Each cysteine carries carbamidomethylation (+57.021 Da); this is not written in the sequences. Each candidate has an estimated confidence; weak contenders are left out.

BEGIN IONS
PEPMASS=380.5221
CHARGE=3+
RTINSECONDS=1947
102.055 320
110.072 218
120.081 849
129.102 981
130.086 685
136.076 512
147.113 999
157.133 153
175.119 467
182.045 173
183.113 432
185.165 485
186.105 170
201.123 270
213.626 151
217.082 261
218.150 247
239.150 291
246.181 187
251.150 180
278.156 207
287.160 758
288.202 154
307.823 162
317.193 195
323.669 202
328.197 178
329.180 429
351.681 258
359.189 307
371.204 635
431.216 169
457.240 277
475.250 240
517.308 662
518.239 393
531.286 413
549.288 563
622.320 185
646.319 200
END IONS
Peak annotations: [(147.113, "y1"), (218.150, "y2"), (475.250, "y4"), (622.320, "y5"), (371.204, "b3"), (186.105, "b3^2"), (518.239, "b4"), (129.102, "y1-H2O"), (130.086, "y1-NH3"), (201.123, "y2-NH3"), (328.197, "y3-H2O"), (329.180, "y3-NH3"), (457.240, "y4-H2O"), (239.150, "b2-NH3"), (120.081, "b2-NH3^2"), (359.189, "precursor-CH4SO^3"), (102.055, "E immonium")]
Call: VRDM[+15.9949]FEQAK
Confidence: very high, 99%
PTMs: oxidation on M4 | Molecular formula: C48H78N14O16S | Theoretical neutral mass: 1138.5441 Da | Intensity explained: 51% | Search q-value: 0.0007 | Order not fixed by the main ion series: V1-D3, E6-Q7

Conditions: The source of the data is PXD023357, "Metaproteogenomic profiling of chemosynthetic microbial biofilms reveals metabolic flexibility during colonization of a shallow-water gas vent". Sample details: organism: microbial mat metagenome (Epsilon- and Gammaproteobacteria); material: filamentous microbial biofilm; setting: shallow-water marine gas vent, about 3 m depth; extract: total protein, Laemmli buffer and urea, in-gel trypsin digest; method: label-free nanoLC-MS/MS, C18, Q Exactive HF, data-dependent acquisition. Cleaved with trypsin.